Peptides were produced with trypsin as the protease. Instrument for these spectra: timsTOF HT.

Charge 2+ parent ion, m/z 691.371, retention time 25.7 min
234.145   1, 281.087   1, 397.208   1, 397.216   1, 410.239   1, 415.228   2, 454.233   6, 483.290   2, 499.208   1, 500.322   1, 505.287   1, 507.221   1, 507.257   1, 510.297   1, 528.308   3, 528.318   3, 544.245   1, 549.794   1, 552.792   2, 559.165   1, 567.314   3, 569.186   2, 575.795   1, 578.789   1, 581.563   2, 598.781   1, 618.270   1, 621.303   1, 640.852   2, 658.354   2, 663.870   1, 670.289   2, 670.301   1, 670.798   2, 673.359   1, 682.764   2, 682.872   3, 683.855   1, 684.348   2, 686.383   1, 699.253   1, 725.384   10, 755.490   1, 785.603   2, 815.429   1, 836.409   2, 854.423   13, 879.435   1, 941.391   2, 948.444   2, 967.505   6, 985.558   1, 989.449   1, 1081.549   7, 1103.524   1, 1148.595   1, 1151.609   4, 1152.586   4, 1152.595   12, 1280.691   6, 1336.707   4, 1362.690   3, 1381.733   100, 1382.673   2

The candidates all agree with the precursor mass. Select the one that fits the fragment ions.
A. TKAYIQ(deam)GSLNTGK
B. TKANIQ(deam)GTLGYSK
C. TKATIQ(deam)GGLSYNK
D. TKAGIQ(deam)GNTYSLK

Candidate B, TKANIQ(deam)GTLGYSK. Matching the b and y ions to the spectrum gives 4 for A, 15 for B, 4 for C and 6 for D.

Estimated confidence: 0.99
Fragment ions: 234.145 y2, 397.208 y3, 454.233 y4, 567.314 y5, 725.384 y7, 854.423 y8, 967.505 y9, 1081.549 y10, 1152.586 y11, 1280.691 y12, 640.852 y12^2, 415.228 b4, 528.318 b5, 815.429 b8, 1148.595 b11, 836.409 y8-H2O, 397.216 b4-H2O, 510.297 b5-H2O, 500.322 a5, 1381.733 precursor